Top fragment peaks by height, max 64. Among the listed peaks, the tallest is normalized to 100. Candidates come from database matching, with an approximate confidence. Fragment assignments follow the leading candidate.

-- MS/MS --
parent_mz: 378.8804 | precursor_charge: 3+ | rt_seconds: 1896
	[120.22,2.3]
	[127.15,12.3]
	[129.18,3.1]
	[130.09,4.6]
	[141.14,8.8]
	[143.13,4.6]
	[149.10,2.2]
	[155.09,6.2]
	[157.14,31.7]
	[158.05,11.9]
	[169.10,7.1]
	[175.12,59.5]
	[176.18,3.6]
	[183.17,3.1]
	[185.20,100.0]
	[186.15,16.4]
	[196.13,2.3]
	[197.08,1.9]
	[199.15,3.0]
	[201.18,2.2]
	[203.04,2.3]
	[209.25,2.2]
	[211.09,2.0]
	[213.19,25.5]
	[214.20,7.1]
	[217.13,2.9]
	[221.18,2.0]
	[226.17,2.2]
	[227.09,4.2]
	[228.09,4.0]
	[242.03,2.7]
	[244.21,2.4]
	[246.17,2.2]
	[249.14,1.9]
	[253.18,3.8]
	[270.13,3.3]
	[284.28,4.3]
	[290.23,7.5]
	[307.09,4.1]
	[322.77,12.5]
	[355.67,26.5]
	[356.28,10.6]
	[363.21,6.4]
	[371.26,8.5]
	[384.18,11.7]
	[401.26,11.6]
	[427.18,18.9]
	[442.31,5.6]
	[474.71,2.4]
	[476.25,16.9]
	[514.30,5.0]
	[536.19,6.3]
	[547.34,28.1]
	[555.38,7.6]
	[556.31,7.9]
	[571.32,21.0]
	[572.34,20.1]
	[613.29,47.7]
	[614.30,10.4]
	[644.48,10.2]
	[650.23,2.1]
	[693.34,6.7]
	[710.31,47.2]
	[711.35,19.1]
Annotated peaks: y1-H2O 157.14 | y1 175.12 | a2 185.20 | b2 213.19 | y6++ 355.67 | y3 427.18 | y4 556.31 | y5 613.29 | y5 13C 614.30 | y6 710.31 | y6 13C 711.35
Rank 1: LVIVPGEHDR
Match confidence: secure, 99%
Modified residues: none
Chemical formula: C50H83N15O15
Calculated monoisotopic mass: 1133.6193 Da
Precursor error: +0.1 ppm
Cleavages seen: 6 of 9
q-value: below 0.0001
Protein match: Biphenyl-2,3-diol 1,2-dioxygenase (MSMEG_6036, A0R522)
Residues: 51-60
Organism: Mycolicibacterium smegmatis
Observed mass: 1133.619 Da

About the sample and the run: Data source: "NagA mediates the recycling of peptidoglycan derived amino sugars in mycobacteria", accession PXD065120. The sample was sourced from Mycolicibacterium smegmatis. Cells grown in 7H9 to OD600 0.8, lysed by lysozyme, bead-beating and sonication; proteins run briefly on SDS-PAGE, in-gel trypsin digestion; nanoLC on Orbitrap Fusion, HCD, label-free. Conditions of this sample: material: whole cells; medium: Middlebrook 7H9; time: mid-exponential phase (OD600 0.8); genotype: wild type. Enzymatic digestion was performed using trypsin. Source instrument: Orbitrap Fusion. Expect fragment mass errors of up to 0.5 m/z.